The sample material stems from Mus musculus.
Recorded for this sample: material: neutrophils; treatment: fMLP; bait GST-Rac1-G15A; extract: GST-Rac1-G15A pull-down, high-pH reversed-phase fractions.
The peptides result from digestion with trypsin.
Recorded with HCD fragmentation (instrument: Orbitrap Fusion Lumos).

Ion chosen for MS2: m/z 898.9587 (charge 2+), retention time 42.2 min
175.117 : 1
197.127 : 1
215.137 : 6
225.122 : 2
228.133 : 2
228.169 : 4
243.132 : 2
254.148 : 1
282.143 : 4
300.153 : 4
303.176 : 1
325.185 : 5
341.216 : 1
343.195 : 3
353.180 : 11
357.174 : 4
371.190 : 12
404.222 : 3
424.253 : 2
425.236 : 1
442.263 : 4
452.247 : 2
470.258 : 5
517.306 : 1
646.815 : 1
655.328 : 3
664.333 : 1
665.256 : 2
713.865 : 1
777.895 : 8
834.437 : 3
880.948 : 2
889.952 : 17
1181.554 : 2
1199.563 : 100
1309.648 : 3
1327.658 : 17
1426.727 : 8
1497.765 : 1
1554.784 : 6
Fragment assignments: {"y1+ +R": 175.117, "y2+ +Q": 303.176, "y3+ +T": 404.222, "y4+ +L": 517.306, "y13+": 1497.765, "y14+ +G": 1554.784, "y14++": 777.895, "y15++ +I": 834.437, "b2+ +EI": 243.132, "b3+ +G": 300.153, "b2-H2O+": 225.122, "b3-H2O+": 282.143, "a2+": 215.137, "prec-H2O++": 889.952, "int. LTQ-H2O": 325.185, "int. LTQ": 343.195}
Candidate sequences: {"EIGSVKYLECSALTQR": "90%"}
Mods: none | Molecular formula: C77H129N21O26S | Precursor mass error: -6.1 ppm | Share of listed intensity explained: 26% | Backbone bonds with an ion: 7 of 15 | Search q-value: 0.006 | Order not shown by the fragments: S4-A12